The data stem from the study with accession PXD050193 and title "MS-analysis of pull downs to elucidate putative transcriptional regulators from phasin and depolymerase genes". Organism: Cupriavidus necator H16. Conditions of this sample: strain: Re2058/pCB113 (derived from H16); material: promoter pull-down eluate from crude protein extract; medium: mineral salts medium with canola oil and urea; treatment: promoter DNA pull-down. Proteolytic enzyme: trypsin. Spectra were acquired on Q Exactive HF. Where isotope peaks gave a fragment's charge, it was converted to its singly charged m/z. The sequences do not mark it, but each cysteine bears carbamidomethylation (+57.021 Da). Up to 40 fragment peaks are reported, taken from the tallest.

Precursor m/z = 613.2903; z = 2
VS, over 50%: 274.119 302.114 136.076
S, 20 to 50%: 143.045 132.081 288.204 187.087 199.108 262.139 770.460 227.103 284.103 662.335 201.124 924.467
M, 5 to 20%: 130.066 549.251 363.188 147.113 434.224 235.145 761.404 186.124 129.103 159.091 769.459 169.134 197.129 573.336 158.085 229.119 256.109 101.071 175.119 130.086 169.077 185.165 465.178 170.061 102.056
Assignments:
ion	m/z
y1 +K	147.11
y2 +D	262.14
y3 +T	363.19
y4 +A	434.22
y5 +D	549.25
y6 +I	662.34
y7 +V	761.40
y8 +Y	924.47
b2 +DW	302.11
b3 +Y	465.18
y1-H2O	129.10
y1-NH3	130.09
b2-H2O	284.10
a2	274.12
int. ID-CO	201.12
int. ID	229.12
Imm-Y	136.08
Imm-W	159.09
ID: DWYVIDATDK (secure, 99%)
Calculated monoisotopic mass: 1224.5663 Da
Precursor error: -0.2 ppm
Intensity explained: 56%
Bond coverage: 8 of 9
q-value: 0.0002
Protein match: Large ribosomal subunit protein uL13 (rplM, Q0KED9)
Location: 14-23
Protein's organism: Cupriavidus necator
Observed mass: 1224.566 Da
Residues the ladder does not order: D1-W2